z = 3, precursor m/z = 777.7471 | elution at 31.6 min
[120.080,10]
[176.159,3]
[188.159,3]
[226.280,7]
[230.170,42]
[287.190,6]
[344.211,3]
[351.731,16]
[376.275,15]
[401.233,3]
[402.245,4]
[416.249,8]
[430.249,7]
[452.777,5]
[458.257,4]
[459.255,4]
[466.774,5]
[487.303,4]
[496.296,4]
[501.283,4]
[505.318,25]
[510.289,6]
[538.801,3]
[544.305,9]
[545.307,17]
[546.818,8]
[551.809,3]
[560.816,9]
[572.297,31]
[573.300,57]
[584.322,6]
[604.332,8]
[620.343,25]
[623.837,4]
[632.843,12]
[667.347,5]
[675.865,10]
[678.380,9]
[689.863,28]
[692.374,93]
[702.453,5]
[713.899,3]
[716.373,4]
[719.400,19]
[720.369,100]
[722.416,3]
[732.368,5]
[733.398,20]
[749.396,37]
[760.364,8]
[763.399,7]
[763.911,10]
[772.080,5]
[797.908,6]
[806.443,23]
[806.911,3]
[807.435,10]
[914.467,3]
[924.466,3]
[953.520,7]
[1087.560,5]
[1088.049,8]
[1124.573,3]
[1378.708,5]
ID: [TMT6plex]-K[TMT6plex]DETSTSGNFSVDEK[TMT6plex], 99%
Chemical formula: C91[13C]12H166N21[15N]3O36; Calculated mass: 2330.2210 Da; Cleavages seen: 13 of 14; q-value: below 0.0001; Measured neutral mass: 2330.219 Da
Identified fragments:
[120.080,10] imm(F)
[176.159,3] n/a
[188.159,3] n/a
[226.280,7] n/a
[230.170,42] intact tag
[287.190,6] n/a
[344.211,3] n/a
[351.731,16] b2(2+)
[376.275,15] y1
[401.233,3] n/a
[402.245,4] n/a
[416.249,8] b3(2+)
[430.249,7] n/a
[452.777,5] n/a
[458.257,4] b4-NH3(2+)
[459.255,4] n/a
[466.774,5] b4(2+)
[487.303,4] y2-H2O
[496.296,4] n/a
[501.283,4] b5-H2O(2+)
[505.318,25] y2
[510.289,6] b5(2+)
[538.801,3] n/a
[544.305,9] n/a
[545.307,17] n/a
[546.818,8] n/a
[551.809,3] b6-H2O(2+)
[560.816,9] b6(2+)
[572.297,31] n/a
[573.300,57] n/a
[584.322,6] n/a
[604.332,8] b7(2+)
[620.343,25] y3
[623.837,4] b8-H2O(2+)
[632.843,12] b8(2+)
[667.347,5] n/a
[675.865,10] n/a
[678.380,9] n/a
[689.863,28] b9(2+)
[692.374,93] n/a
[702.453,5] b2
[713.899,3] n/a
[716.373,4] n/a
[719.400,19] n/a
[720.369,100] n/a
[722.416,3] n/a
[732.368,5] n/a
[733.398,20] n/a
[749.396,37] n/a
[760.364,8] n/a
[763.399,7] b10(2+)
[763.911,10] n/a
[772.080,5] precursor-NH3(3+)
[797.908,6] b11-H2O(2+)
[806.443,23] y5
[806.911,3] b11(2+)
[807.435,10] n/a
[914.467,3] n/a
[924.466,3] n/a
[953.520,7] y6
[1087.560,5] n/a
[1088.049,8] n/a
[1124.573,3] y8
[1378.708,5] b9

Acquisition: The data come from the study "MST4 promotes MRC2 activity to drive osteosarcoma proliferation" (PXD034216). The sample was sourced from Homo sapiens. Recorded for this sample: strain: SaOS-2; material: osteosarcoma cells; tmt mix: MST4 overexpression and empty vector control, three replicates each. The proteins were cleaved with trypsin. Which instrument and fragmentation? Orbitrap Fusion and HCD.